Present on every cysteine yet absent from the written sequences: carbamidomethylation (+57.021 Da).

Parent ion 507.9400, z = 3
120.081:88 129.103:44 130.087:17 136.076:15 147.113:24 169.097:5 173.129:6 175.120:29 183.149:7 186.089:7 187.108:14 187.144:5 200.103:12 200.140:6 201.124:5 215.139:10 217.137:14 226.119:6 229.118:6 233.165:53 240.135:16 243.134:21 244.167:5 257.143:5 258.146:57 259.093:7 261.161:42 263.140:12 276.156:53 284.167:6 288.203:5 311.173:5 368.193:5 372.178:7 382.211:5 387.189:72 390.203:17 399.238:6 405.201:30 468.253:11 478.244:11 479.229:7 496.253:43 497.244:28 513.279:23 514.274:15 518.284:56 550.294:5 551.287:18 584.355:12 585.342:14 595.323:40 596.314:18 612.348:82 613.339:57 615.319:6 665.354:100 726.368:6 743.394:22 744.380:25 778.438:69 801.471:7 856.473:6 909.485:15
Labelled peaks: 665.354 [y5+] | 120.081 [imm. F] | 612.348 [b6+] | 387.189 [y3-H2O+] | 778.438 [y6+] | 258.146 [y2-H2O+] | 518.284 [y4+] | 233.165 [internal-LF-CO] | 276.156 [y2+] | 129.103 [y1-H2O+] | 496.253 [b5-NH3+] | 261.161 [internal-LF] | 595.323 [b6-NH3+] | 405.201 [y3+] | 147.113 [y1+] | 513.279 [b5+] | 743.394 [b7+] | 243.134 [internal-LE] | 390.203 [internal-FLE] | 130.087 [y1-NH3+] | 909.485 [y7+] | 200.103 [internal-AQ] | 584.355 [a6+] | 215.139 [internal-LE-CO] | 186.089 [internal-AN] | 372.178 [internal-LEE] | 259.093 [internal-EE] | 856.473 [b8+] | 726.368 [b7-NH3+] | 200.140 [b2+] | 399.238 [b4+] | 311.173 [b3-NH3+] | 382.211 [b4-NH3+] | 257.143 [b5++]
Putative peptide: KAQANVMLFLEEK with an M+1 precursor (85%); alternatively KAQAN[Deamidated]VMLFLEEK (5%)
Modifications: none
Chemical formula: C68H113N17O20S
Calculated monoisotopic mass: 1519.8069 Da
Share of listed intensity explained: 73%
Residues whose order the peaks leave open: K1-A2, Q3-A4

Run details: Sampled organism(s): Homo sapiens. Enzyme used for proteolysis: trypsin. Dissociation method: HCD.